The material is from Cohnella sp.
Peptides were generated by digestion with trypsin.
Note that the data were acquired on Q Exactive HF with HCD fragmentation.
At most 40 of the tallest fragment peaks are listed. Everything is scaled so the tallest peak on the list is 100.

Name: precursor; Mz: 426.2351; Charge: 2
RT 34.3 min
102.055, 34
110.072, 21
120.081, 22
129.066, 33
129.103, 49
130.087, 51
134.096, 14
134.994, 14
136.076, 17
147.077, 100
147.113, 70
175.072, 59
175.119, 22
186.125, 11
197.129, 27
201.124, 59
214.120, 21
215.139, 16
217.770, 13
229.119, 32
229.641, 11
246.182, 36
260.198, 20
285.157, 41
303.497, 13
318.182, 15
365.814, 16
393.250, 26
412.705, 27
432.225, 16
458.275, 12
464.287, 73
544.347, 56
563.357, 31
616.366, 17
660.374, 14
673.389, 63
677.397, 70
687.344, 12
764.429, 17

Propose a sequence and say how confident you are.
1. SSNVAFVK: high, 99%

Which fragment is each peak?
  120.081 imm F
  129.103 y1-H2O
  130.087 y1-NH3
  147.077 a2
  147.113 y1
  175.072 b2
  186.125 int(NV-CO)
  214.120 int(NV)
  246.182 y2
  285.157 int(NVA)
  318.182 int(VAF)
  393.250 y3
  432.225 int(NVAF)
  464.287 y4
  563.357 y5
  660.374 y6-NH3
  677.397 y6
  687.344 b7-H2O
  764.429 y7

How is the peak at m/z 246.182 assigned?
At m/z 246.182: y2, corresponding to the last 2 residues (VK), charge 1+.

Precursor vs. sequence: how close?
The error is +0.9 ppm, given a calculated m/z of 426.2347.